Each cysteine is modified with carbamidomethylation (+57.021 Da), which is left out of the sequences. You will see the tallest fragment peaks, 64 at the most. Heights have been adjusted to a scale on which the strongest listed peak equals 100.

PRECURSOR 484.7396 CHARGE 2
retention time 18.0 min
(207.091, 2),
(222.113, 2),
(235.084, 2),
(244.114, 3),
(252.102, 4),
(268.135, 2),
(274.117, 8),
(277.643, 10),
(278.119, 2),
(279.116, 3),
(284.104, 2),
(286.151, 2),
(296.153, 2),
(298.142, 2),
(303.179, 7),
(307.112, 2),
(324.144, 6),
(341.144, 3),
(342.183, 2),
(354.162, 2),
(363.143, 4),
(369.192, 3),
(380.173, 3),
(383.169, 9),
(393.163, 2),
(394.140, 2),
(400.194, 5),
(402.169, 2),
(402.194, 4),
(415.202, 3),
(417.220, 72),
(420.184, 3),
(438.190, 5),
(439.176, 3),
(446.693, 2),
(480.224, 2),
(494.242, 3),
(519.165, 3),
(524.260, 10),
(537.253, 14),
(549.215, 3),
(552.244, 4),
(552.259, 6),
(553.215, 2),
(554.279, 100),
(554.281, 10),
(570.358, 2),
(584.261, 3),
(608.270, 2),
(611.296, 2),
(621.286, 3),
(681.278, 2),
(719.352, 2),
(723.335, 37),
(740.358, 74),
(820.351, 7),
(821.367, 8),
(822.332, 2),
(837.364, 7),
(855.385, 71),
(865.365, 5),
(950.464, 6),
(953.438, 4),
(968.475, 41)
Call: LDWHNQR
Reliability: confident, 99%
Other possibilities: none found
Formula: C42H61N15O12; Share of listed intensity explained: 75%; Backbone bonds with an ion: 5 of 6; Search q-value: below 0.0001; Species: Caulobacter vibrioides
Peak assignments:
  277.643 y4(2+)
  286.151 y2-NH3
  303.179 y2
  324.144 int(WH)
  400.194 y3-NH3
  415.202 b3
  417.220 y3
  438.190 int(WHN)
  524.260 a4
  537.253 y4-NH3
  552.259 b4
  553.215 int(DWHN)
  554.279 y4
  723.335 y5-NH3
  740.358 y5
  855.385 y6
  968.475 parent

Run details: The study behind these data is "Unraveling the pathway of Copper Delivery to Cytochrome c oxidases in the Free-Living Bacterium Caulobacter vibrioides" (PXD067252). Sample: Caulobacter vibrioides NA1000. The sample: strain: NA1000; material: whole cells. Peptides were generated by digestion with trypsin. Instrument: timsTOF Pro.